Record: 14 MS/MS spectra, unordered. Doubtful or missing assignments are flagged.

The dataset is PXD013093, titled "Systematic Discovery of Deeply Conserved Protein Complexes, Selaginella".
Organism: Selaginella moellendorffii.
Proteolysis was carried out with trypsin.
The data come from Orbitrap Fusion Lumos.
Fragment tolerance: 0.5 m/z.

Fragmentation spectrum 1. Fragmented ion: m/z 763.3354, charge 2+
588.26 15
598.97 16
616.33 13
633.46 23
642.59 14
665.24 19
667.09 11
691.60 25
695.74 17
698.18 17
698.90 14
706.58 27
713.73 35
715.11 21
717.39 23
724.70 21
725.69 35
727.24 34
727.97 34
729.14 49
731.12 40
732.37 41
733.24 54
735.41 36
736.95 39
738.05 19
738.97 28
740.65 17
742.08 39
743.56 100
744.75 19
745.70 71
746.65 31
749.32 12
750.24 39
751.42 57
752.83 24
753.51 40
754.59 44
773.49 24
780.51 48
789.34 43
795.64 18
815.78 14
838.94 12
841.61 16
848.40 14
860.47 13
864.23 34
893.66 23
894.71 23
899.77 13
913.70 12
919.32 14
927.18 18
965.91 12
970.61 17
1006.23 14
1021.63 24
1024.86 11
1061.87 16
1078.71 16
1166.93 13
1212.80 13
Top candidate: GSDTSGQIDESQSSK (moderate)
Fragment assignments: 616.33 is b7-NH3, 633.46 is b7, 691.60 is y13++, 754.59 is precursor-H2O++, 780.51 is y7, 893.66 is y8, 1021.63 is y9, 1078.71 is y10

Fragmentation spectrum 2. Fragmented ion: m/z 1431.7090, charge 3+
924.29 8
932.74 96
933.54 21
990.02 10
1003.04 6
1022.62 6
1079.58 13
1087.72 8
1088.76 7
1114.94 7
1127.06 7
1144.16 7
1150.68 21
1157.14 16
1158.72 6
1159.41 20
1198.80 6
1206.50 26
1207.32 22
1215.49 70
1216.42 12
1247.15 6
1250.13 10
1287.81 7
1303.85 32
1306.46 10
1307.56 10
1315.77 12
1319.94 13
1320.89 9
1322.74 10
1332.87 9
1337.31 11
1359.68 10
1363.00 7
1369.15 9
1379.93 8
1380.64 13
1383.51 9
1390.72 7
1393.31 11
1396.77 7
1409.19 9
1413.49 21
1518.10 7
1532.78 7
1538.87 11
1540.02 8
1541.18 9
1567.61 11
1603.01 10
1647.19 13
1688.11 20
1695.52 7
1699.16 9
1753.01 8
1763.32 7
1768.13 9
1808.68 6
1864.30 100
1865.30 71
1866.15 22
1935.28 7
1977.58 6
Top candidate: unassigned

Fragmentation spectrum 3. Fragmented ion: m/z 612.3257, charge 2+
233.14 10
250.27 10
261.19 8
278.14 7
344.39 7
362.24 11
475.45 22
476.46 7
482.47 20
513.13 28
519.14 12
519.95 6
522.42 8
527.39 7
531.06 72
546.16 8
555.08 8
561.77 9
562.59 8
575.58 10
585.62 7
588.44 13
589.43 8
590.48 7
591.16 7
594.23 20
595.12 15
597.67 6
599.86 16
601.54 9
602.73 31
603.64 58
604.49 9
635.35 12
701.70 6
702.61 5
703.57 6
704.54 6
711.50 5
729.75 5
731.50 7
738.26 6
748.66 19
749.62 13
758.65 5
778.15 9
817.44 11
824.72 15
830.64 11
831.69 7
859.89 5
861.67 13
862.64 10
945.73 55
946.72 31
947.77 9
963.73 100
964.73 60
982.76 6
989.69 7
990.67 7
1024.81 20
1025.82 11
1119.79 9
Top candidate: no confident match

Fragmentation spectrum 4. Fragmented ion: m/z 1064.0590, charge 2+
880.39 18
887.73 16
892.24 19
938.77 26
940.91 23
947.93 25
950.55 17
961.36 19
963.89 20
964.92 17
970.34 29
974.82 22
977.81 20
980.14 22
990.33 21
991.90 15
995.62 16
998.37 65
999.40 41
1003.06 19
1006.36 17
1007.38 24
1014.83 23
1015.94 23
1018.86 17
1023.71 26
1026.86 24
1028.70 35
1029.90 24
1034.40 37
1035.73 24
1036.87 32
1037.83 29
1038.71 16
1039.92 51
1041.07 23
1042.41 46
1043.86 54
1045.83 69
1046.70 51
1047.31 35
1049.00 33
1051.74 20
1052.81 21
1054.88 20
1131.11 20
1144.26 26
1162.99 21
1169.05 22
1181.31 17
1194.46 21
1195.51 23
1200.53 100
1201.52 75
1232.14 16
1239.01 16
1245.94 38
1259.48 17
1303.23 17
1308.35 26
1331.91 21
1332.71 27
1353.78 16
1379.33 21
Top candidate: unidentified

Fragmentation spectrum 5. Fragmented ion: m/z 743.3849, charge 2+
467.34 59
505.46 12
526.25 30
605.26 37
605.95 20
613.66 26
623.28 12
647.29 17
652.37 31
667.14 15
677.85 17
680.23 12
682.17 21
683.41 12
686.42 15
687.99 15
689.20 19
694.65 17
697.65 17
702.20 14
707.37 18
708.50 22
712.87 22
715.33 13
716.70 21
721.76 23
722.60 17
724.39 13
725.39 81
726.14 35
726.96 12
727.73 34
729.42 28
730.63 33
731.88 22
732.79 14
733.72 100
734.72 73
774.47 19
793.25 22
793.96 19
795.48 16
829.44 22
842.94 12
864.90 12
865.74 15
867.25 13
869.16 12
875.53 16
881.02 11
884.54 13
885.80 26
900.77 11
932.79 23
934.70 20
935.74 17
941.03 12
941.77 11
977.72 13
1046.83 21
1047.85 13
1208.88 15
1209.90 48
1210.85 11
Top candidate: no reliable match

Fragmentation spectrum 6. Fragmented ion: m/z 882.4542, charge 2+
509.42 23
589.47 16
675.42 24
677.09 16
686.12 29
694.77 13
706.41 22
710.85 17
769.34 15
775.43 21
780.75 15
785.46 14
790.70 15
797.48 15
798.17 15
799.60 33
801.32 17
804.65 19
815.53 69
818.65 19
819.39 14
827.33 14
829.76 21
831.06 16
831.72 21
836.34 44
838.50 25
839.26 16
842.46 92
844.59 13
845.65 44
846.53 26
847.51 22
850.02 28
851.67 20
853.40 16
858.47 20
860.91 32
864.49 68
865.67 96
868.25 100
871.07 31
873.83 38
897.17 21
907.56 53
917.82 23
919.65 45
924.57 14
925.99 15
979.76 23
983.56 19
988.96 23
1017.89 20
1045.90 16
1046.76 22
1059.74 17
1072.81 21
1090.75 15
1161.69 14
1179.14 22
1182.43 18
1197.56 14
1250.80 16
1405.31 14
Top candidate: none found

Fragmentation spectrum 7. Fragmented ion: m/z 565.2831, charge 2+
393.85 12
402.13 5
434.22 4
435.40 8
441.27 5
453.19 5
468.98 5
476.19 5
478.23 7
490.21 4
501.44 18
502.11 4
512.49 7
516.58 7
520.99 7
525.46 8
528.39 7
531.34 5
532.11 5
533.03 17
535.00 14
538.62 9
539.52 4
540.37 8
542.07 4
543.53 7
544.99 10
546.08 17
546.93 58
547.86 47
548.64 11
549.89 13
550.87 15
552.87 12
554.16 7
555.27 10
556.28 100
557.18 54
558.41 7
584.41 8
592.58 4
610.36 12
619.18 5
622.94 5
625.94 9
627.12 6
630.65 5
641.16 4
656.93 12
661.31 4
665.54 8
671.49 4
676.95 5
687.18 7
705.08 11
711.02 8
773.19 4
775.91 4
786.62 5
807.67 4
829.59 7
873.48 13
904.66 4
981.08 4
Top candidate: none found

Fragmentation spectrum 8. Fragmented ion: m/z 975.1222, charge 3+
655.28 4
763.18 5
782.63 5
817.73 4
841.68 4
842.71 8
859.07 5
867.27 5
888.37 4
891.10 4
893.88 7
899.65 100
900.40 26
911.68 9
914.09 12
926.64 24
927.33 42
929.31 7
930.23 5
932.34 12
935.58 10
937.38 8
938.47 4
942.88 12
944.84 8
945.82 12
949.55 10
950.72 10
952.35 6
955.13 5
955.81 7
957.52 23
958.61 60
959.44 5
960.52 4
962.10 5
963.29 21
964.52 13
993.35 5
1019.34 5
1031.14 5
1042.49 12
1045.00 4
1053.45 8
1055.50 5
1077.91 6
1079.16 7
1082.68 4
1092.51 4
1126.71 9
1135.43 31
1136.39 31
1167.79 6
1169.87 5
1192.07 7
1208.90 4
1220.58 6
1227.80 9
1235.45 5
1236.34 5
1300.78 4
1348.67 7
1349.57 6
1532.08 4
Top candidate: no peptide assigned

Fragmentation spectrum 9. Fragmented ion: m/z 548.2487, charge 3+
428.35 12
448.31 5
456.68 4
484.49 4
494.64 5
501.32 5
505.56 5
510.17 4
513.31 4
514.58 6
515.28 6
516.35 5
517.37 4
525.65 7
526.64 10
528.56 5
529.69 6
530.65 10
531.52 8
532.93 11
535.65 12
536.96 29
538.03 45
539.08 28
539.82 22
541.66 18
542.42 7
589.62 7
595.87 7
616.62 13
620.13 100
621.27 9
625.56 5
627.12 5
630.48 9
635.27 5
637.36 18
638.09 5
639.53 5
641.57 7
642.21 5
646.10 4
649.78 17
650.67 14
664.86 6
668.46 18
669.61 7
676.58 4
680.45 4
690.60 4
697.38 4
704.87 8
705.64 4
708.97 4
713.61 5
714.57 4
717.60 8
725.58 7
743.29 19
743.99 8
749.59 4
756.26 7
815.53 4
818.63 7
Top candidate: unknown

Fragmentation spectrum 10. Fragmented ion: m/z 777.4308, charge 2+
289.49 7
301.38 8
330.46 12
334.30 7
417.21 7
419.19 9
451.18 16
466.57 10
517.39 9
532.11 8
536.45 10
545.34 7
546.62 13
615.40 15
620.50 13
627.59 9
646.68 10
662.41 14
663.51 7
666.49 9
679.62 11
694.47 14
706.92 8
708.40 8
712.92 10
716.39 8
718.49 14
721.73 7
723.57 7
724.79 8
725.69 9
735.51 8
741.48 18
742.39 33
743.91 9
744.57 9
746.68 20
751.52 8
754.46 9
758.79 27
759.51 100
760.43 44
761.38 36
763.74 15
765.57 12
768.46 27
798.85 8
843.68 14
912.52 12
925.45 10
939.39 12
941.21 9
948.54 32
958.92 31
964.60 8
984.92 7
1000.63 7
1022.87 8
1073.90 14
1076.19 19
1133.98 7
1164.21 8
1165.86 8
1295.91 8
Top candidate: unassigned

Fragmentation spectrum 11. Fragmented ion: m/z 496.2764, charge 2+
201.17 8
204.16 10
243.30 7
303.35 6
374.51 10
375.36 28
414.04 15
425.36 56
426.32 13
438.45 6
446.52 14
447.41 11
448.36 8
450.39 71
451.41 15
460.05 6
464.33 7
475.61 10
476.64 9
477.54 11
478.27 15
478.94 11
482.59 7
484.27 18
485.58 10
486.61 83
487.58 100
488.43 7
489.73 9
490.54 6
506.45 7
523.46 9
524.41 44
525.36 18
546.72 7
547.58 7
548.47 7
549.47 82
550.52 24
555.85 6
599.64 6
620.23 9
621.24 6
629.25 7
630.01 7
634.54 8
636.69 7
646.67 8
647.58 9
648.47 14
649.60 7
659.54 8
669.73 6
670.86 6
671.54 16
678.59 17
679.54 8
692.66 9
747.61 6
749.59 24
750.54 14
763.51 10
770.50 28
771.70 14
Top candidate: EIAEVFVGK (strong)
PTMs: none
Chemical formula: C46H74N10O14
Theoretical neutral mass: 990.5386 Da
Fragment assignments: 204.16 is y2, 243.30 is b2, 303.35 is y3, 375.36 is y7++, 425.36 is b4-H2O, 426.32 is b4-H2O M+1, 450.39 is y4, 451.41 is y4 M+1, 487.58 is precursor-H2O++, 524.41 is b5-H2O, 525.36 is b5-H2O M+1, 549.47 is y5, 550.52 is y5 M+1, 671.54 is b6-H2O, 678.59 is y6, 679.54 is y6 M+1, 749.59 is y7, 750.54 is y7 M+1, 770.50 is b7-H2O

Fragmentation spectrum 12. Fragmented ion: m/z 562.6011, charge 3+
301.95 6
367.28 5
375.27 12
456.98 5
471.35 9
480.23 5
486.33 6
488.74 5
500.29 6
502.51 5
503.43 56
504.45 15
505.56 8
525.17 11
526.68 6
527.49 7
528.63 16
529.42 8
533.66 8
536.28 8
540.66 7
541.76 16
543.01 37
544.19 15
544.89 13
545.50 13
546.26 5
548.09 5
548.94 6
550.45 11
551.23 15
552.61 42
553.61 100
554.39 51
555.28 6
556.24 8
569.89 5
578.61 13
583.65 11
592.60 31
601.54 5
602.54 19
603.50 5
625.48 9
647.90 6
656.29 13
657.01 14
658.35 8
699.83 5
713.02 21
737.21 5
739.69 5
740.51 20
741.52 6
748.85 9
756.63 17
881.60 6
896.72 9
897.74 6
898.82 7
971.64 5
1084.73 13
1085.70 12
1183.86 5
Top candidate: SSNWHDDELVQISR (strong)
PTMs: none
Chemical formula: C71H108N22O26
Theoretical neutral mass: 1684.7805 Da
Fragment assignments: 301.95 is y5++, 375.27 is y3, 471.35 is y8-H2O++, 503.43 is y4, 504.45 is y4 M+1, 543.01 is b9++, 583.65 is b10-H2O++, 592.60 is b10++, 602.54 is y5, 603.50 is y5 M+1, 656.29 is b11++, 713.02 is b12++, 756.63 is b13++ or y12++, 971.64 is b8, 1084.73 is b9

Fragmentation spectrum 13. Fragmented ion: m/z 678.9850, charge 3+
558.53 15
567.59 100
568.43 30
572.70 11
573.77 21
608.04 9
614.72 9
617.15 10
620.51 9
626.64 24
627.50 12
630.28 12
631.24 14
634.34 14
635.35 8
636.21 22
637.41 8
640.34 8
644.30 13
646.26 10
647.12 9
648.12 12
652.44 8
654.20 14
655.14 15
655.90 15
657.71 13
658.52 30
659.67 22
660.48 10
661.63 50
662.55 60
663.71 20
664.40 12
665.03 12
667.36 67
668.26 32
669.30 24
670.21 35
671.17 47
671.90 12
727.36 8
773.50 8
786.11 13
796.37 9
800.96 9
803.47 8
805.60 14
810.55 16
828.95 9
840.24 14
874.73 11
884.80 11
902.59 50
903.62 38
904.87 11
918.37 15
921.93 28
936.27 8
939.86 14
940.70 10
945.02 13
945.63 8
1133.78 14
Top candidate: no peptide assigned

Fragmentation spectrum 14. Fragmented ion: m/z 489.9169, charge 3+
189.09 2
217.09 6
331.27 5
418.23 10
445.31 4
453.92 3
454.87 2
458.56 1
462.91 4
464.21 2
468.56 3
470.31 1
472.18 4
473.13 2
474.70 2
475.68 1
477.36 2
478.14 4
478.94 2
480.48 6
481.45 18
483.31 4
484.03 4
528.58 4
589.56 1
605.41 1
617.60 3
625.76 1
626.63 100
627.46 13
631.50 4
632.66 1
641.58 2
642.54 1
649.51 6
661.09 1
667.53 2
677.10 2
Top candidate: unidentified